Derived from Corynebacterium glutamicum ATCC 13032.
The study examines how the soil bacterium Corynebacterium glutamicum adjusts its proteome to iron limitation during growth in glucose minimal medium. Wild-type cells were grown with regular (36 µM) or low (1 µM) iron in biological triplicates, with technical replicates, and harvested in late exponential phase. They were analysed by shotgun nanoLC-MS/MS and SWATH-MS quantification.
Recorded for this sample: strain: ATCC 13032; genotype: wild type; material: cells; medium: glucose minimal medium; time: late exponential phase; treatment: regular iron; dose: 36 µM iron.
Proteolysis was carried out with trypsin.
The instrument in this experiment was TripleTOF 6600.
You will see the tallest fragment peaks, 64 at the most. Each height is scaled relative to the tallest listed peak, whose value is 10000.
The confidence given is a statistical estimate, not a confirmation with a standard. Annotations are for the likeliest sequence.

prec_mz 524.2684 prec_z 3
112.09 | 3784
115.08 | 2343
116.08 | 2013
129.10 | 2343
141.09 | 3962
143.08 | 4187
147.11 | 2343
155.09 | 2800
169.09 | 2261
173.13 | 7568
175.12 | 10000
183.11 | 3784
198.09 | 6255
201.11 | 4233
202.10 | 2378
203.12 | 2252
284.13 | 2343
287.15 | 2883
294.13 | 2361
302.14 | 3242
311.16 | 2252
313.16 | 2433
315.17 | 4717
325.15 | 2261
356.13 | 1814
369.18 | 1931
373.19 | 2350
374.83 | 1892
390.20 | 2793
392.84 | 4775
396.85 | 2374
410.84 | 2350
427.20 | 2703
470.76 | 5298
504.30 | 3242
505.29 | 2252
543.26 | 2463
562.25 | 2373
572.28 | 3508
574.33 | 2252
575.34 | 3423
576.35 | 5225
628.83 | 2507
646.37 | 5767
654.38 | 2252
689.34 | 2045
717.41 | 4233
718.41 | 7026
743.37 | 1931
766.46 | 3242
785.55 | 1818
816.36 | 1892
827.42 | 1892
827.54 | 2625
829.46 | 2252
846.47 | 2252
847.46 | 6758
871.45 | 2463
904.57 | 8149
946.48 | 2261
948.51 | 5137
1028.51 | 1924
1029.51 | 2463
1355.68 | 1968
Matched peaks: 175.12 y1+, 946.48 y8+, 628.83 y11++, 1355.68 y12+, 315.17 b4+, 816.36 y7-NH3+, 1028.51 y9-NH3+, 198.09 b3-H2O+, 1029.51 y9-NH3+ M+1
Assignment: GSAVNPVLREGNSDR - 0.90
Modifications: none | Monoisotopic mass: 1569.7859 Da | Error: -1.6 ppm | Matched intensity: 16% | Bonds covered: 4 of 14 | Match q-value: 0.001 | Protein: Isocitrate dehydrogenase [NADP] (icd, P50216) | Protein's organism: Corynebacterium glutamicum | Stretches of unproven order: G1-A3, N5-V7, L8-D14